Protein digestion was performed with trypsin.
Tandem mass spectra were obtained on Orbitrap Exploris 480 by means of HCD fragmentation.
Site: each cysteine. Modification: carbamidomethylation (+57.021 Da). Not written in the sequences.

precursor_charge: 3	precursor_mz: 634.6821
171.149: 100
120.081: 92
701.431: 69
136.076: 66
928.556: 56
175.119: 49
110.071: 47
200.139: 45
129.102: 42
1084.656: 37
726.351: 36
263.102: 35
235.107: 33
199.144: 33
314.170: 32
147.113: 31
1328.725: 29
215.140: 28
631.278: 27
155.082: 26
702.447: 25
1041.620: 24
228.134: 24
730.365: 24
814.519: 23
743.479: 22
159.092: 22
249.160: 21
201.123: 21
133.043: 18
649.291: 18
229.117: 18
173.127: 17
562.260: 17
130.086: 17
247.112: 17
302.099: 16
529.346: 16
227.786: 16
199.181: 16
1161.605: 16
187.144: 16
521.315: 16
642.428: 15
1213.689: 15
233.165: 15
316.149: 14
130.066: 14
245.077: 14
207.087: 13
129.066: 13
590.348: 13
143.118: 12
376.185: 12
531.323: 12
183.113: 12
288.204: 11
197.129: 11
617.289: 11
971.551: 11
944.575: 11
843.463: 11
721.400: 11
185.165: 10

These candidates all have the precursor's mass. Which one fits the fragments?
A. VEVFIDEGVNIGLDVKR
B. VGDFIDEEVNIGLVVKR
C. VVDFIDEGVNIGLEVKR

VVDFIDEGVNIGLEVKR, labeled C. The b and y ion matches total 2 for A, 1 for B and 11 for C.

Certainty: 0.99
Assigned peaks:
F immonium 120.081
a2+ 171.149
y1+ 175.119
b2+ 199.144
internal DEG 302.099
b3+ 314.170
internal DFI 376.185
y4+ 531.323
y6+ 701.431
y13++ 721.400
y7+ 814.519
y8+ 928.556
y10+ 1084.656
y11+ 1213.689
y12+ 1328.725